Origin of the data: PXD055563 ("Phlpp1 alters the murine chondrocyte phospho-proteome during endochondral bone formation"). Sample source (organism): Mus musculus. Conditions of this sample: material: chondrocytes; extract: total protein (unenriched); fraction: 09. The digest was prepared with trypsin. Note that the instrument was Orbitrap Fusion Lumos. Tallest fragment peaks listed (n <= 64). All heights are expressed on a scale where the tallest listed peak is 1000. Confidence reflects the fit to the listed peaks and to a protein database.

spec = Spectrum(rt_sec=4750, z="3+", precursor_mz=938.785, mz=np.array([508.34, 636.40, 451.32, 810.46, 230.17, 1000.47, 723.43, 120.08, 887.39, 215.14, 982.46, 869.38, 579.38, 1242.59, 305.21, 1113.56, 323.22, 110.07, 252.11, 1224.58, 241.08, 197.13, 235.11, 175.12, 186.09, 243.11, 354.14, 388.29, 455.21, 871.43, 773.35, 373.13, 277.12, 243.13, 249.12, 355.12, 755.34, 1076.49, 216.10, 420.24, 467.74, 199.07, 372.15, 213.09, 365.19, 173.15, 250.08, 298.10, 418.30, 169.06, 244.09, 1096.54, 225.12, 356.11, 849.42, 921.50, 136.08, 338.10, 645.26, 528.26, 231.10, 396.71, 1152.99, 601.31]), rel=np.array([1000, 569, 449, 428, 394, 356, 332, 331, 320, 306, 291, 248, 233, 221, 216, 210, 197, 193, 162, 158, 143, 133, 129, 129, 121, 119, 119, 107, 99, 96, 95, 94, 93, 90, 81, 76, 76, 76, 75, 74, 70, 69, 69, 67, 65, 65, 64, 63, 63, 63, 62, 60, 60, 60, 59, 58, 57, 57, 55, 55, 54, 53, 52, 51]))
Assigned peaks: 451.32 (y1 +K[+304.2071]); 508.34 (y2 +G); 579.38 (y3 +A); 636.40 (y4 +G); 723.43 (y5 +S); 810.46 (y6 +S); 601.31 (y9(2+) +DFE); 243.13 (b2 +EI); 773.35 (b6); 887.39 (b7 +N); 1000.47 (b8 +L); 1113.56 (b9 +L); 1242.59 (b10 +E); 921.50 (y7-H2O); 225.12 (b2-H2O); 455.21 (b4-H2O); 755.34 (b6-H2O); 869.38 (b7-H2O); 982.46 (b8-H2O); 1096.54 (b9-NH3); 1224.58 (b10-H2O); 215.14 (a2); 186.09 (int GQ); 213.09 (int ET-H2O); 216.10 (int SGA); 231.10 (int ET); 243.11 (int GGQ); 244.09 (int EGG); 249.12 (int FE-CO); 252.11 (int HN); 277.12 (int FE); 355.12 (int QED-H2O); 365.19 (int HNL); 372.15 (int EGGQ); 373.13 (int QED); 528.26 (int YHNL); 110.07 (Imm-H); 120.08 (Imm-F); 136.08 (Imm-Y); 305.21 (intact tag)
Hits:
- EIETYHNLLEGGQEDFESSGAGK[+304.2071] | 99%
Mods: a TMTpro tag on K23
Molecular formula: C115[13C]7H185N29[15N]2O45
Monoisotopic mass: 2813.3316 Da
Protein: Keratin, type I cytoskeletal 9 (KRT9, P35527)
Protein's organism: Homo sapiens
Order not shown by the fragments: E1-I2, E3-H6, G11-E14, D15-E17